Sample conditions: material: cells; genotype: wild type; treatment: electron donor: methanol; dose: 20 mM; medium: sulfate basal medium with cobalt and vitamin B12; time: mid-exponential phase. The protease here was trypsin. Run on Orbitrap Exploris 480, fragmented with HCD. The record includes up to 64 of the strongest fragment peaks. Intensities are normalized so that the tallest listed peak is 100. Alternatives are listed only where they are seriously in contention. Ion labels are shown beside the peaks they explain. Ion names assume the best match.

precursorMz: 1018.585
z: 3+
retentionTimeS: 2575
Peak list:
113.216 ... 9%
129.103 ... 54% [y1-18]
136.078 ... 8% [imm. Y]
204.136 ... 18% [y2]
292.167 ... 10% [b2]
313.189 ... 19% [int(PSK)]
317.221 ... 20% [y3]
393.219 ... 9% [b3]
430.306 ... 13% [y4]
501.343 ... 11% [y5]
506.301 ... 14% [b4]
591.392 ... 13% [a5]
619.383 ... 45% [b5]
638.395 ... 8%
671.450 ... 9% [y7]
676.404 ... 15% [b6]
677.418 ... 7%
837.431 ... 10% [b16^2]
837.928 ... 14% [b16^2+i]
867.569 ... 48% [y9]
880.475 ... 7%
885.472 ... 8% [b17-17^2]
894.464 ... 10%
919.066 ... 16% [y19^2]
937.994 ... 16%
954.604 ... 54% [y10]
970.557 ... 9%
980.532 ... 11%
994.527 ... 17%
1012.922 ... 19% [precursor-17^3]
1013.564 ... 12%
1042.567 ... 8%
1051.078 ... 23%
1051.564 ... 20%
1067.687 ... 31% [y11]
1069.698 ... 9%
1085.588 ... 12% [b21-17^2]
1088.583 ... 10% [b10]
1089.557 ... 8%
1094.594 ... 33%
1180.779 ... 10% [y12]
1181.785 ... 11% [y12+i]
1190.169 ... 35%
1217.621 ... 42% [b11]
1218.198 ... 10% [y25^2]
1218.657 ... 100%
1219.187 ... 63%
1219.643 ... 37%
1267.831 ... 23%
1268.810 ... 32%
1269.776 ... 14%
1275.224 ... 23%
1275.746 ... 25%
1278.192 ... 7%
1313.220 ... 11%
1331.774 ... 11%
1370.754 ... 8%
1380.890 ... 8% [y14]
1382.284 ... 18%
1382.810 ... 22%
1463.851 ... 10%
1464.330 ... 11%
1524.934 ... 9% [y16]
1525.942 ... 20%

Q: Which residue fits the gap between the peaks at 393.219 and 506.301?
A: Difference 113.082, in line with leucine or isoleucine (L/I) (residue mass 113.084).

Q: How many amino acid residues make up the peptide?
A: It contains 30 residues.

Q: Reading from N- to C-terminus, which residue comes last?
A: Residue: lysine (K).

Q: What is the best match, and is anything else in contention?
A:
1. KYTLLGPDEAEPSKGSISLLSPVGLALLGK (confidence 99%)